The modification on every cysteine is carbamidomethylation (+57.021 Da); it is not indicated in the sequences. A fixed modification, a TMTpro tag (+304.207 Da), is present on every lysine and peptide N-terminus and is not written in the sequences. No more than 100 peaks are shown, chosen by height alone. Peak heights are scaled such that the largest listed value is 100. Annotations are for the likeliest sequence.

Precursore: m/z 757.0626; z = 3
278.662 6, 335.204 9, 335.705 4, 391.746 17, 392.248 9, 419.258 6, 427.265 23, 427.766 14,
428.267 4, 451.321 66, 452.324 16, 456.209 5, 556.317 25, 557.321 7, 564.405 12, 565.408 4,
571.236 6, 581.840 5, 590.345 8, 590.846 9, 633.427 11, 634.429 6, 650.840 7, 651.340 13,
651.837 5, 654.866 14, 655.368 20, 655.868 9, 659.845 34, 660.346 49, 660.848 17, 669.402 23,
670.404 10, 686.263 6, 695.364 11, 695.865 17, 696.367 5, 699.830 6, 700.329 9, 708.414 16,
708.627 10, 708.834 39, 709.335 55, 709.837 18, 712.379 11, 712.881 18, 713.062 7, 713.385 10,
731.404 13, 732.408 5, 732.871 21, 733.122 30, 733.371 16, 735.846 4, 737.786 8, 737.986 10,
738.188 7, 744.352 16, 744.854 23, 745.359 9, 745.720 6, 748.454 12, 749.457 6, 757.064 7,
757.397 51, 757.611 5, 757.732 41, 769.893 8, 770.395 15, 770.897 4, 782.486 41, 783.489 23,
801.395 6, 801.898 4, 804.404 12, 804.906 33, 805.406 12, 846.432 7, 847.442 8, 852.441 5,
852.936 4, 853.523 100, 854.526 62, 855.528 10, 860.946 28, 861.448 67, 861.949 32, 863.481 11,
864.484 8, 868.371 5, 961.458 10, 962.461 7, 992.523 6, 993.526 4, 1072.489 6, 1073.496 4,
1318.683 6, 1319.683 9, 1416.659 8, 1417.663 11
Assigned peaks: 451.321 = y1+ | 564.405 = y2+ | 731.404 = y3+ | 846.432 = y4+ | 961.458 = y5+ | 1416.659 = y9+ | 708.834 = y9++ | 744.352 = y10++ | 419.258 = b1+ | 556.317 = b2+ | 278.662 = b2++ | 669.402 = b3+ | 335.204 = b3++ | 782.486 = b4+ | 391.746 = b4++ | 853.523 = b5+ | 427.265 = b5++ | 590.345 = b8++ | 654.866 = b9++ | 712.379 = b10++ | 769.893 = b11++ | 633.427 = y3-H3PO4+ | 748.454 = y4-H3PO4+ | 863.481 = y5-H3PO4+ | 992.523 = y6-H3PO4+ | 1072.489 = y6-H2O+ | 1318.683 = y9-H3PO4+ | 659.845 = y9-H3PO4++ | 699.830 = y9-H2O++ | 695.364 = y10-H3PO4++ | 735.846 = y10-NH3++ | 804.404 = b12-H3PO4++ | 860.946 = b13-H3PO4++ | 757.064 = parent+++ | 456.209 = int PTQE | 571.236 = int PTQED | 686.263 = int PTQEDD | 335.705 = b3++ M+1 | 392.248 = b4++ M+1 | 427.766 = b5++ M+1 | 428.267 = b5++ M+2 | 452.324 = y1+ M+1 | 557.321 = b2+ M+1 | 565.408 = y2+ M+1 | 590.846 = b8++ M+1 | 634.429 = y3-H3PO4+ M+1 | 655.368 = b9++ M+1 | 655.868 = b9++ M+2 | 660.346 = y9-H3PO4++ M+1 | 660.848 = y9-H3PO4++ M+2 | 670.404 = b3+ M+1 | 695.865 = y10-H3PO4++ M+1 | 696.367 = y10-H3PO4++ M+2 | 700.329 = y9-H2O++ M+1 | 709.335 = y9++ M+1 | 709.837 = y9++ M+2 | 712.881 = b10++ M+1 | 713.385 = b10++ M+2 | 732.408 = y3+ M+1 | 744.854 = y10++ M+1 | 745.359 = y10++ M+2 | 749.457 = y4-H3PO4+ M+1 | 783.489 = b4+ M+1 | 854.526 = b5+ M+1 | 855.528 = b5+ M+2 | 864.484 = y5-H3PO4+ M+1 | 962.461 = y5+ M+1 | 993.526 = y6-H3PO4+ M+1 | 1073.496 = y6-H2O+ M+1 | 1319.683 = y9-H3PO4+ M+1 | 1417.663 = y9+ M+1
Best match: NHILAPTQEDDS[Phospho]IK
Estimated confidence: very high, 99%
Modified residues: phosphorylation on S12
Elemental formula: C83[13C]14H160N21[15N]4O34P

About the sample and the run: Organism(s): Plasmodium falciparum 3D7. Conditions of this sample: strain: 3D7; material: schizonts; treatment: compound 2 for 2 h then washout for 15 min; extract: phosphopeptides (SMOAC TiO2 and Fe-NTA), high pH reversed-phase fraction; tmt mix: PKG-GFP control, pkg T695A and pkg T695E lines (rapamycin treated), 3 biological x 2 technical replicates; fraction: 4. For digestion, trypsin was used. MS2 spectra: CID, acquired on Orbitrap Eclipse.